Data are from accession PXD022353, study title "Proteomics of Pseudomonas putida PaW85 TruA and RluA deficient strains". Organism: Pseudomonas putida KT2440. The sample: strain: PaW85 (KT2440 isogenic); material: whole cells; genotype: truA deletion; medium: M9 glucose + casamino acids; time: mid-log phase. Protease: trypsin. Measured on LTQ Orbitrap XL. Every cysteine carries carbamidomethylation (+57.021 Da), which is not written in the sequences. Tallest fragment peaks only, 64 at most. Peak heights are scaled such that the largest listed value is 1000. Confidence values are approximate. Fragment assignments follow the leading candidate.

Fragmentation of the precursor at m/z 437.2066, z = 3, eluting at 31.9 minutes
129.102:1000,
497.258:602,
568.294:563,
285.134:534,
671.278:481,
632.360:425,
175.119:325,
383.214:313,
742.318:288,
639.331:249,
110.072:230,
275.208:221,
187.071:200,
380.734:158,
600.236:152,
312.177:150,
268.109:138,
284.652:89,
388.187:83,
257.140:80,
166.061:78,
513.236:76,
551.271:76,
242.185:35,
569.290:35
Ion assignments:
m/z 175.119: y1
m/z 312.177: y2
m/z 383.214: y3
m/z 497.258: y4
m/z 568.294: y5
m/z 284.652: y5^2
m/z 639.331: y6
m/z 513.236: y10^2
m/z 285.134: b2
m/z 600.236: b5
m/z 671.278: b6
m/z 742.318: b7
m/z 551.271: y5-NH3
m/z 257.140: a2
m/z 187.071: GE internal
m/z 110.072: imm(H)
Peptide matches:
* FHGEEAAANAHR 99%
Cleavages seen: 8 of 11
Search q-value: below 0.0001
Neutral mass: 1308.598 Da
Residues whose order the peaks leave open: F1-H2, G3-E5